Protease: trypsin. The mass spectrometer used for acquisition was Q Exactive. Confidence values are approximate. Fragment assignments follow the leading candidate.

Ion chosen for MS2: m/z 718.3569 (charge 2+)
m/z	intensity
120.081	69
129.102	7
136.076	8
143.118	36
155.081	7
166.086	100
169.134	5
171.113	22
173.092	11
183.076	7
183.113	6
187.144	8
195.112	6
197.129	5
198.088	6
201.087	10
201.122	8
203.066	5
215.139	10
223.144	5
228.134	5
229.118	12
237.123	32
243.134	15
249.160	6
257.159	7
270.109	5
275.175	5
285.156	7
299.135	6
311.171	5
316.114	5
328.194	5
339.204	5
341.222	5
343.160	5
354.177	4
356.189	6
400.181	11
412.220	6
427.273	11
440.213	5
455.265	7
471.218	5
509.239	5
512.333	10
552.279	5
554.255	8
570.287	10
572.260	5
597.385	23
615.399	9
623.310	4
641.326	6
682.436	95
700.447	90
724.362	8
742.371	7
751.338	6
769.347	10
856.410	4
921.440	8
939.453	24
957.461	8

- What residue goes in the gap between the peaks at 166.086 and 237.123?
  Taking the difference yields 71.037, in agreement with alanine (A), residue mass 71.037.

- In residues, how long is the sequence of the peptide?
  Its length is 16 residues.

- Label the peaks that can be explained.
  120.081 → imm. F
143.118 → a2
155.081 → internal AT-H2O
166.086 → y1
171.113 → b2
173.092 → internal AT
183.076 → internal EA-H2O
187.144 → internal TI-CO
197.129 → internal TI-H2O
201.087 → internal EA
201.122 → internal LD-CO
215.139 → internal TI
228.134 → b3
229.118 → internal LD
237.123 → y2
243.134 → internal IE
257.159 → a4
285.156 → b4
343.160 → internal GGLD
455.265 → b6
552.279 → b7-H2O
570.287 → b7
623.310 → b8-H2O
641.326 → b8
724.362 → b9-H2O
742.371 → b9
856.410 → b11
939.453 → b12-H2O
957.461 → b12

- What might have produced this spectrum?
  {"AVGGGLDATGGTIEAF": 0.99}